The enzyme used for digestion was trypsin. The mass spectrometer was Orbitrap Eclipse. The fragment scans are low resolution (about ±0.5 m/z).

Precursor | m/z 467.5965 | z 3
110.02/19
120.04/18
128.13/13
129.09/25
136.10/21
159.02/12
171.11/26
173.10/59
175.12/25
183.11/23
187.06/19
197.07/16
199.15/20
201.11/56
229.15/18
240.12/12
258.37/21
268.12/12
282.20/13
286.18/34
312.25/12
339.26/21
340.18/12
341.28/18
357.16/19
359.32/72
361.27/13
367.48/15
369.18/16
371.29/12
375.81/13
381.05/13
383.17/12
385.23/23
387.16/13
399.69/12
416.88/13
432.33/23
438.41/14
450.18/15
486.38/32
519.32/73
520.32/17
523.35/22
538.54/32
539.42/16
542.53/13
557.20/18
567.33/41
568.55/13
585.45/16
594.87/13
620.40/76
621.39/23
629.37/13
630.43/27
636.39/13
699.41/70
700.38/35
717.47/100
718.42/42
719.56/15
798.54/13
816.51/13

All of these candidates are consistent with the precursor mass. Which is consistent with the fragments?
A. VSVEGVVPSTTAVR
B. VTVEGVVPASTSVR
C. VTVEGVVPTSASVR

Candidate C: VTVEGVVPTSASVR.

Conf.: 0.99
Peak identities:
m/z 173.10: a2
m/z 175.12: y1
m/z 201.11: b2
m/z 282.20: b3-H2O
m/z 359.32: y7^2+
m/z 361.27: y3
m/z 432.33: y4
m/z 486.38: b5
m/z 519.32: y5
m/z 520.32: y5 13C
m/z 567.33: b6-H2O
m/z 585.45: b6
m/z 620.40: y6
m/z 621.39: y6 13C
m/z 717.47: y7
m/z 718.42: y7 13C
m/z 816.51: y8